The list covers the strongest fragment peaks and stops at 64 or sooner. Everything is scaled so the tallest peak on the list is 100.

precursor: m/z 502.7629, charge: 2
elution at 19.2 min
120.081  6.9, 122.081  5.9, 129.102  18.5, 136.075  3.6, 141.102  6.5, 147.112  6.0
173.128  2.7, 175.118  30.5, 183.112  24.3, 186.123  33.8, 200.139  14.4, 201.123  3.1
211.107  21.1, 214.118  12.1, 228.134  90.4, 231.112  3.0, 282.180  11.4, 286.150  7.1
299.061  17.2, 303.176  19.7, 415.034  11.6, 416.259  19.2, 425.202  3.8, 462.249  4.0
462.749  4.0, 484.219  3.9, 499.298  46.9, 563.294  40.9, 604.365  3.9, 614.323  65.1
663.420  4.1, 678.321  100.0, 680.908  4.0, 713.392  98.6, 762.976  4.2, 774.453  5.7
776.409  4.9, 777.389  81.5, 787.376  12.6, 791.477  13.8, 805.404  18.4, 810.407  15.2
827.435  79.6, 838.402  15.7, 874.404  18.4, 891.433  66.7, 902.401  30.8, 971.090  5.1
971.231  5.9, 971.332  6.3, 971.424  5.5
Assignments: 175.12: y(1)+ | 186.12: NV-CO internal | 200.14: a(2)+ | 211.11: b(2)-NH3+ | 214.12: NV internal | 228.13: b(2)+ | 286.15: y(2)-NH3+ | 303.18: y(2)+ | 416.26: y(3)+ | 425.20: b(4)-NH3+ | 499.30: y(4)-CH4SO+ | 563.29: y(4)+ | 614.32: y(5)-CH4SO+ | 678.32: y(5)+ | 713.39: y(6)-CH4SO+ | 777.39: y(6)+ | 827.44: y(7)-CH4SO+ | 874.40: y(7)-NH3+ | 891.43: y(7)+
Peptide matches: {"INVDM(+15.99)IQR": "high, 99%"}
Error: -0.8 ppm | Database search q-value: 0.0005

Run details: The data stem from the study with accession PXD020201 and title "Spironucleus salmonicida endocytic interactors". This sample is of Spironucleus salmonicida origin. Sample conditions: extract: native anti-HA co-immunoprecipitation eluate. Digestion was done with trypsin. Note that the instrument was Orbitrap Fusion Lumos.